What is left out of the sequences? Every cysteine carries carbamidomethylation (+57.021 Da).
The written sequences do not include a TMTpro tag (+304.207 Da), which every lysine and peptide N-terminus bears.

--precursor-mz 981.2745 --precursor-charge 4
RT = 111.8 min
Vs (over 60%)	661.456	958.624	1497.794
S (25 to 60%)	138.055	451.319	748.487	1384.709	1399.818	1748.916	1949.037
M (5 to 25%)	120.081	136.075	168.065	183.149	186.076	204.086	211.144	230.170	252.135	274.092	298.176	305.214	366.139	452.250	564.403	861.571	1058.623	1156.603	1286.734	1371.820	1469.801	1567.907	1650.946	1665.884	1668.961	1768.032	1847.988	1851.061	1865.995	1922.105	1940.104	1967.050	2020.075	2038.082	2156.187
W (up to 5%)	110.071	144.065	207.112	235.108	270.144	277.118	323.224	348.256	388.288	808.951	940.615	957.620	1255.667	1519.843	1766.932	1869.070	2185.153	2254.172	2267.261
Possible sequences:
1) HKS(ph)DVEIPATVTAFSFEDDSVPLSPLK, probability 99%
Error: +1.4 ppm
Cleavages seen: 16 of 26
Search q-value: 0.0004
Protein's organism: Rattus norvegicus
Neutral mass: 3921.069 Da
Stretches of unproven order: H1-D4, P8-A9, S15-V21
Matched peaks: imm H (110.071), imm F (120.081), internal IP-CO (183.149), internal FS-CO (207.112), internal IP (211.144), internal FS (235.108), internal PAT-H2O (252.135), internal PAT (270.144), internal FE (277.118), internal PLS (298.176), cleaved tag (305.214), y1 (451.319), y2 (564.403), y3 (661.456), y4 (748.487), y5 (861.571), y6-H2O (940.615), y6 (958.624), b4-H3PO4 (1058.623), b4 (1156.603), b5 (1255.667), b6-H3PO4 (1286.734), b6 (1384.709), b7-H3PO4 (1399.818), a7 (1469.801), b7 (1497.794), b9-H3PO4 (1567.907), b9 (1665.884), b10-H3PO4 (1668.961), b10-H2O (1748.916), b10 (1766.932), b11-H3PO4 (1768.032), b11-H2O (1847.988), b11 (1865.995), b12-H3PO4 (1869.070), b13-H3PO4 (1940.104), b12-H2O (1949.037), b12 (1967.050), b13-H2O (2020.075), b13 (2038.082), b14 (2185.153), b15-H2O (2254.172)

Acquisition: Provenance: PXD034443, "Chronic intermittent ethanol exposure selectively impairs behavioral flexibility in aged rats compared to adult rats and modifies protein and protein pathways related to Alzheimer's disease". Derived from Rattus norvegicus. Sample details: material: hippocampus; time: aged (70 weeks old at start); extract: phosphopeptide enrichment; tmt mix: ethanol gavage and water gavage rats; fraction: 4. Cleavage enzyme: trypsin. Note that the instrument was Q Exactive HF.